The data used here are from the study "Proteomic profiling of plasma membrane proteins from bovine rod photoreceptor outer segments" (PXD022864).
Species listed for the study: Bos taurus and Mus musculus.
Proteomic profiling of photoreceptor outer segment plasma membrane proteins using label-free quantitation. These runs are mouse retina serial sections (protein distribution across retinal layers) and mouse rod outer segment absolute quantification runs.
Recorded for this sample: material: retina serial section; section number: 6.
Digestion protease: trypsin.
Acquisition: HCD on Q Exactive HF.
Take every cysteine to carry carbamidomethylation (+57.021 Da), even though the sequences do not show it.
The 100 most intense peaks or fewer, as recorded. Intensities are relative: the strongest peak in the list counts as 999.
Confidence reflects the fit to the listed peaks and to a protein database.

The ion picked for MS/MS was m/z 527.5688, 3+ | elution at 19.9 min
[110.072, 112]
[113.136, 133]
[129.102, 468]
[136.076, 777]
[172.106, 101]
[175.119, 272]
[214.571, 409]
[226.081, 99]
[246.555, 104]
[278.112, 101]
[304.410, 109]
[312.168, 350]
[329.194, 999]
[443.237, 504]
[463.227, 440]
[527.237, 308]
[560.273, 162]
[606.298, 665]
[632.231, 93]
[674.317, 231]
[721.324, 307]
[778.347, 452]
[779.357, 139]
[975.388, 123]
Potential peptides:
1. KASGSENEGDYNPGR: 99%
Modified residues: none | Theoretical neutral mass: 1579.6863 Da | Precursor mass error: -1.1 ppm | Bonds covered: 8 of 14 | Observed mass: 1579.685 Da | Residues whose order the peaks leave open: K1-E6, P13-G14
Fragment assignments:
  136.076 Imm-Y
  175.119 y1
  278.112 YN internal
  312.168 y3-NH3
  329.194 y3
  443.237 y4
  560.273 b6
  606.298 y5
  674.317 b7
  721.324 y6
  778.347 y7
  779.357 y7 iso1
  975.388 b10